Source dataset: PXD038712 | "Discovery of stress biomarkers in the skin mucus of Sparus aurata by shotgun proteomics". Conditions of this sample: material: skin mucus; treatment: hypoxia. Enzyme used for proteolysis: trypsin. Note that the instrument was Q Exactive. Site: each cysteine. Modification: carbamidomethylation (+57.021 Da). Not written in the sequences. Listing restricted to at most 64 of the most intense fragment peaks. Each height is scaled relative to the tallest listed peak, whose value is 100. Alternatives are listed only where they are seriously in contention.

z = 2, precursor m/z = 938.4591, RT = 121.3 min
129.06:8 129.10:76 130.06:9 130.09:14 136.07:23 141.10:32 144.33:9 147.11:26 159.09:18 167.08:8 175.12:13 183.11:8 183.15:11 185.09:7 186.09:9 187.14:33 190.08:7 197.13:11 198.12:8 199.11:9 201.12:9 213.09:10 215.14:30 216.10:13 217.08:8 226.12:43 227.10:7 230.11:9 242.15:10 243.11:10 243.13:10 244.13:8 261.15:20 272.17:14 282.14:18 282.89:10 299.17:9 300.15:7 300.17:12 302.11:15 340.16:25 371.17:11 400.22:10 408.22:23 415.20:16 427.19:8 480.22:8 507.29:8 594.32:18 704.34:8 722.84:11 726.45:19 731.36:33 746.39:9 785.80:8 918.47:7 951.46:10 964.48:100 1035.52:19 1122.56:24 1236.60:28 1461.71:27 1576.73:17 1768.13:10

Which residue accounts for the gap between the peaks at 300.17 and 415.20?
Observed 115.03, residue mass 115.03, matched to aspartate (D).

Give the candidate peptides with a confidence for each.
IWDPQNSAPCLSVFNK (99%)

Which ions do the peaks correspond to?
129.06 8 n/a
129.10 76 y1-H2O
130.06 9 n/a
130.09 14 y1-NH3
136.07 23 n/a
141.10 32 n/a
144.33 9 n/a
147.11 26 y1
159.09 18 immonium W
167.08 8 n/a
175.12 13 n/a
183.11 8 LS-H2O internal
183.15 11 n/a
185.09 7 DP-CO internal
186.09 9 n/a
187.14 33 n/a
190.08 7 n/a
197.13 11 n/a
198.12 8 PQ-CO internal
199.11 9 n/a
201.12 9 LS internal
213.09 10 DP internal
215.14 30 n/a
216.10 13 n/a
217.08 8 n/a
226.12 43 PQ internal
227.10 7 n/a
230.11 9 n/a
242.15 10 n/a
243.11 10 QN internal
243.13 10 n/a
244.13 8 y2-NH3
261.15 20 y2
272.17 14 a2
282.14 18 n/a
282.89 10 n/a
299.17 9 n/a
300.15 7 n/a
300.17 12 b2
302.11 15 WD internal
340.16 25 PQN internal
371.17 11 PCL internal
400.22 10 n/a
408.22 23 y3
415.20 16 b3
427.19 8 PQNS internal
480.22 8 n/a
507.29 8 y4
594.32 18 y5
704.34 8 PCLSVF internal
722.84 11 y13-NH3++
726.45 19 n/a
731.36 33 y13++
746.39 9 n/a
785.80 8 n/a
918.47 7 n/a
951.46 10 n/a
964.48 100 y8
1035.52 19 y9
1122.56 24 y10
1236.60 28 y11
1461.71 27 y13
1576.73 17 y14
1768.13 10 n/a

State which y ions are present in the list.
y1, y2, y3, y4, y5, y8, y9, y10, y11, y13 and y14.

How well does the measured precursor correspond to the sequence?
The calculated m/z is 938.4565, so the error is +2.7 ppm.

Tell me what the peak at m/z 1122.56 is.
At m/z 1122.56: y10, corresponding to the last 10 residues (SAPCLSVFNK), charge 1+.

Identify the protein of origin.
Striatin 4 (STRN4, A0A671W213), residues 608 to 623.